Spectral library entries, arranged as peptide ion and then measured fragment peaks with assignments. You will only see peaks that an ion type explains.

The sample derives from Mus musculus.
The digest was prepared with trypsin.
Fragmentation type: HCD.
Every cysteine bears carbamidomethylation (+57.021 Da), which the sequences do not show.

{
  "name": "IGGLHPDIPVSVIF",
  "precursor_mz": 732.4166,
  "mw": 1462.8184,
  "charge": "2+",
  "masses": [110.071, 120.081, 159.113, 166.086, 169.133, 171.113, 183.149, 185.164, 187.107, 197.128, 201.123, 211.144, 213.087, 213.159, 229.118, 251.149, 266.149, 279.170, 284.159, 326.170, 450.281, 450.749, 478.278, 500.284, 534.795, 543.801, 690.356, 775.444, 785.429, 803.439, 999.560, 1068.581, 1086.592, 1157.661, 1167.649, 1185.660],
  "heights": [16.9, 29.6, 9.4, 17.4, 22.6, 4.7, 5.3, 12.9, 7.4, 22.1, 11.1, 5.5, 5.8, 6.6, 5.2, 4.4, 49.8, 47.6, 11.8, 7.4, 11.3, 24.8, 30.1, 6.3, 27.1, 9.0, 21.7, 18.8, 4.8, 100.0, 15.5, 66.0, 22.2, 7.9, 20.8, 27.9],
  "assignment": ["H immonium", "F immonium", "int(VS-CO)", "y1", "int(PV-CO)", "b2", "int(IP-CO)", "int(VI-CO)", "int(VS)", "int(PV)", "int(DI-CO)", "int(IP)", "int(PD)", "int(VI)", "int(DI)", "int(LH)", "int(PVS-H2O)", "y2", "int(PVS)", "int(PDI)", "a5", "b9²⁺", "b5", "b10²⁺", "b11-H2O²⁺", "b11²⁺", "b7", "a8", "b8-H2O", "b8", "b10", "b11-H2O", "b11", "a12", "b12-H2O", "b12"]
}
Posterior probability: 0.99

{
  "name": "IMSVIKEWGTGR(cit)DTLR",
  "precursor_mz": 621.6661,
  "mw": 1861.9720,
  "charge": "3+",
  "masses": [102.055, 104.053, 159.092, 175.119, 217.137, 245.132, 300.138, 300.192, 314.153, 318.148, 332.164, 389.251, 504.278, 651.827, 660.337, 701.358, 716.881, 718.383, 801.419, 809.930, 819.431, 859.430, 876.454, 1045.507, 1062.533, 1174.552, 1191.577, 1319.669],
  "heights": [5.3, 12.2, 15.7, 14.5, 100.0, 21.5, 14.6, 7.4, 7.8, 8.0, 5.4, 19.4, 19.4, 7.3, 7.6, 5.0, 5.1, 7.5, 5.4, 6.3, 5.8, 9.2, 16.9, 11.9, 19.4, 8.9, 12.5, 4.9],
  "assignment": ["E immonium", "M immonium", "W immonium", "y1", "a2", "b2", "int(MSV-H2O)", "int(SVI)", "b3-H2O", "int(MSV)", "b3", "y3", "y4", "y11-NH3²⁺", "y11²⁺", "y6-NH3", "y12²⁺", "y6", "y7-H2O", "y14²⁺", "y7", "y8-NH3", "y8", "y9-NH3", "y9", "y10-NH3", "y10", "y11"]
}
Posterior probability: 0.90